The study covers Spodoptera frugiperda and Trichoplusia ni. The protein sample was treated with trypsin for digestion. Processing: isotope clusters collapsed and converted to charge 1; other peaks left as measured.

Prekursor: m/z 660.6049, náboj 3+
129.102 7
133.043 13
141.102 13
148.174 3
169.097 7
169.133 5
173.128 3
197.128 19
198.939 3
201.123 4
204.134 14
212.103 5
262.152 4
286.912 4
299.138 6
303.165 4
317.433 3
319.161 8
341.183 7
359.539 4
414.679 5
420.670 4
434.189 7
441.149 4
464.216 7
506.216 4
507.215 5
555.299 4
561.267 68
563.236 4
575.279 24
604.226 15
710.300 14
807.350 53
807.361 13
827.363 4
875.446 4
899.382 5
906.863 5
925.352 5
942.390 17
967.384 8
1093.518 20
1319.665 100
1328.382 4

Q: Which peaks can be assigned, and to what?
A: y1-H2O (129.102), imm C(cam) (133.043), a2 (141.102), b2 (169.097), y2 (204.134), y3 (319.161), b7^2 (414.679), y4 (434.189), b9^2 (507.215), y5 (563.236), internal-PFEDN(+0.98) (604.226), y6 (710.300), y7 (807.350), b8 (899.382), y8 (967.384)

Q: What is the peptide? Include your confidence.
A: APAYHQC(+57.02)ANC(+57.02)PFEDN(+0.98)GK
ID confidence: 0.99

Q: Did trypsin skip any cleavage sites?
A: Count: 0.

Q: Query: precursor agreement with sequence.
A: Referenced to the computed m/z of 660.6052, the error is -0.5 ppm.

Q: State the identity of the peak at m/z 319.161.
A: The peak at m/z 319.161 belongs to y3, i.e. the last 3 residues (NGK), charge 1+.

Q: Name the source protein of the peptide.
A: MOG interacting and ectopic P-granules protein 1 (LOC118267516, A0A9R0D267, Spodoptera frugiperda), residues 711 to 727; it is shared, with other genes numbering 2.